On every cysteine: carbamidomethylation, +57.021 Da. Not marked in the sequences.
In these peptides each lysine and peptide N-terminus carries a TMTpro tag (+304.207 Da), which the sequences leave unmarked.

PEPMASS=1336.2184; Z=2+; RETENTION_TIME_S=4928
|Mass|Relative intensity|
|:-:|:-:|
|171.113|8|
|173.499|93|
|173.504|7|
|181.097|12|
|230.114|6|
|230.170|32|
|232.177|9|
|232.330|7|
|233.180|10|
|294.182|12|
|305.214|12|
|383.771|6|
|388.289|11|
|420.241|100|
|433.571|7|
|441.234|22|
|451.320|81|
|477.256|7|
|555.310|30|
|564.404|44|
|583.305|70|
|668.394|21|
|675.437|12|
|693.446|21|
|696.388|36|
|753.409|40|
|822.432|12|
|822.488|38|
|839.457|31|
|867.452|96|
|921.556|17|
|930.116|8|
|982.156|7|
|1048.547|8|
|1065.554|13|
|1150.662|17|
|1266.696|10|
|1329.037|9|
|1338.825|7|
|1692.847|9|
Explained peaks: 451.320 is y1 +K, 564.404 is y2 +L, 693.446 is y3 +E, 822.488 is y4 +E, 921.556 is y5 +V, 1150.662 is y7 +TQ, 420.241 is b1 +D, 583.305 is b2 +Y, 696.388 is b3 +L, 753.409 is b4 +G, 867.452 is b5 +N, 1065.554 is b7 +PT, 675.437 is y3-H2O, 555.310 is a2, 668.394 is a3, 839.457 is a5, 171.113 is int(LG), 230.114 is int(TQ), 441.234 is int(PTLE), 305.214 is tag ion
Call: DYLGNPTLEVDTQVEELK (confidence 0.99)
Elemental formula: C106[13C]14H193N23[15N]4O40 | Precursor error: -1.0 ppm | Share of listed intensity explained: 72% | Bond coverage: 12 of 17 | Order not fixed by the main ion series: P6-T7, L8-D11, T12-Q13

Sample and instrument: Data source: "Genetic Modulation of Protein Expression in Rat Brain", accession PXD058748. The sample was prepared from Rattus norvegicus. Sample conditions: material: whole brain. Proteins were subjected to digestion with trypsin. Fragmentation: HCD; instrument: Orbitrap Fusion.